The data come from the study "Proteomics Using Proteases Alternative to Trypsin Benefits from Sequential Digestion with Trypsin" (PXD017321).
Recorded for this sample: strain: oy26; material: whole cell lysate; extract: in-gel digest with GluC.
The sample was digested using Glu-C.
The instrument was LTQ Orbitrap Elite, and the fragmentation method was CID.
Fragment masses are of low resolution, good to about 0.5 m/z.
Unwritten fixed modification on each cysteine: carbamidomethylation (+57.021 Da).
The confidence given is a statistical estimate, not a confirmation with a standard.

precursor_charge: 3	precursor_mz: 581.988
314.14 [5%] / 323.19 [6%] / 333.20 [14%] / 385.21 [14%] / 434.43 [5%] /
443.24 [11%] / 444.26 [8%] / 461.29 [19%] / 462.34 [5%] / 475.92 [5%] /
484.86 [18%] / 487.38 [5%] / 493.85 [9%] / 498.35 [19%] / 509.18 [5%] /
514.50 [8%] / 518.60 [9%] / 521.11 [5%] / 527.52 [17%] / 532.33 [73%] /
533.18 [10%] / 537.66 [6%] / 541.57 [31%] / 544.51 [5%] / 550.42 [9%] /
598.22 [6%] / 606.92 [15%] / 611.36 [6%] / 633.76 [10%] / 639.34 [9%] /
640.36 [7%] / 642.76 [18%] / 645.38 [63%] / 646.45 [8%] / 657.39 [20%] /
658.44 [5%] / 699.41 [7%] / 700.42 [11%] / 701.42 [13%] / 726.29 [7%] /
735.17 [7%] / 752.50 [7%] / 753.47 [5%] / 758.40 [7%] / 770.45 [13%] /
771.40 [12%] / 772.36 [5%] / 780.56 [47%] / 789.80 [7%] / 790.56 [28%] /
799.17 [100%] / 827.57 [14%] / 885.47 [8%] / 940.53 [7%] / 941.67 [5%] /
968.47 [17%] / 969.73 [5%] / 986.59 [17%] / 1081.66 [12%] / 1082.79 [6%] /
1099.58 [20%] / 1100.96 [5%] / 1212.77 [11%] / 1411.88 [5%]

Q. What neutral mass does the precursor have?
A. First m/z − 1.00728, then × 3: 1742.942 Da.

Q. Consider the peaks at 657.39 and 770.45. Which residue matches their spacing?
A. The gap is 113.06, which matches leucine or isoleucine (L/I), residue mass 113.08.

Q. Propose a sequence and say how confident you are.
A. ALTNSGIIDTLIAQGKE
Posterior probability: 99%
Other possibilities: none close

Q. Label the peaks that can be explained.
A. {"323.19": "y6++", "333.20": "y3", "434.43": "b9-H2O++", "443.24": "b9++ or y4-H2O", "461.29": "y4", "462.34": "y4 13C", "484.86": "b10-H2O++", "487.38": "b5", "493.85": "b10++", "532.33": "y5", "533.18": "y5 13C", "541.57": "b11-H2O++", "544.51": "y10++", "550.42": "b11++", "606.92": "b12++", "639.34": "b7-H2O", "642.76": "b13++", "645.38": "y6", "646.45": "y6 13C", "657.39": "b7", "658.44": "b7 13C", "735.17": "b15++", "752.50": "b8-H2O", "758.40": "y7", "770.45": "b8", "780.56": "y15++", "799.17": "b16++", "885.47": "b9", "986.59": "b10", "1081.66": "b11-H2O", "1082.79": "b11-H2O 13C", "1099.58": "b11", "1212.77": "b12", "1411.88": "b14"}

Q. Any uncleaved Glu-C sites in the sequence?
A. No, none.

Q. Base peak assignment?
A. The ion b16++ gives the peak at m/z 799.17; it corresponds to the first 16 residues (ALTNSGIIDTLIAQGK), charge 2+.

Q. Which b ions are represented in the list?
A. b5, b7, b8, b9, b10, b11, b12, b13, b14, b15 and b16.

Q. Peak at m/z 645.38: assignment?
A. m/z 645.38 is labelled y6, which refers to the last 6 residues (IAQGKE), charge 1+.